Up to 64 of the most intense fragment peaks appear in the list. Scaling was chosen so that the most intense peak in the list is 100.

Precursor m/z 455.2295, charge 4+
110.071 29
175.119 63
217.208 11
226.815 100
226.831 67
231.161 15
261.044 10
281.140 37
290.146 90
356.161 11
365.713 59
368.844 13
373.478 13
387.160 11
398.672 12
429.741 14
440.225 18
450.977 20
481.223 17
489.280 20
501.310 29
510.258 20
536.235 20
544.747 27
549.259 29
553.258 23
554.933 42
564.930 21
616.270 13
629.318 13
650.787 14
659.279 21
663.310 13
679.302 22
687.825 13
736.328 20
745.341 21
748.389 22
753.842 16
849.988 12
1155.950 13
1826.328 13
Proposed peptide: [TMTpro]-RGPDQFHDRDDR (99%)
Elemental formula: C69[13C]7H117N25[15N]2O25
Monoisotopic mass: 1816.8889 Da
Precursor mass error: -0.0 ppm
Matched intensity: 48%
Cleavages seen: 7 of 11
Organism: Bdellovibrio bacteriovorus
Neutral mass: 1816.889 Da
Order not shown by the fragments: P3-D4, F6-D8, R9-D10
Identified fragments:
110.071 29 immonium H
175.119 63 y1
217.208 11 unassigned
226.815 100 unassigned
226.831 67 unassigned
231.161 15 b1²⁺
261.044 10 unassigned
281.140 37 y4²⁺
290.146 90 y2
356.161 11 unassigned
365.713 59 b4²⁺
368.844 13 unassigned
373.478 13 unassigned
387.160 11 y3-H2O
398.672 12 y6-NH3²⁺
429.741 14 b5²⁺
440.225 18 unassigned
450.977 20 prec-NH3⁴⁺
481.223 17 unassigned
489.280 20 unassigned
501.310 29 b2-NH3
510.258 20 b10³⁺
536.235 20 y8-NH3²⁺
544.747 27 y8²⁺
549.259 29 unassigned
553.258 23 unassigned
554.933 42 unassigned
564.930 21 unassigned
616.270 13 unassigned
629.318 13 b8²⁺
650.787 14 y10²⁺
659.279 21 y5-NH3
663.310 13 unassigned
679.302 22 y11²⁺
687.825 13 unassigned
736.328 20 unassigned
745.341 21 unassigned
748.389 22 unassigned
753.842 16 unassigned
849.988 12 unassigned
1155.950 13 unassigned
1826.328 13 unassigned

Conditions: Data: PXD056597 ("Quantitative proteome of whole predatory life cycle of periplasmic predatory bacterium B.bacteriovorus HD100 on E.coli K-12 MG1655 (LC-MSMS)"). The analysed material came from Bdellovibrio bacteriovorus HD100. The sample: strain: HD100 and K-12 MG1655; material: cell pellet; genotype: wild type; medium: Ca/HEPES buffer. The digesting enzyme was trypsin. Spectra from Orbitrap Fusion Lumos.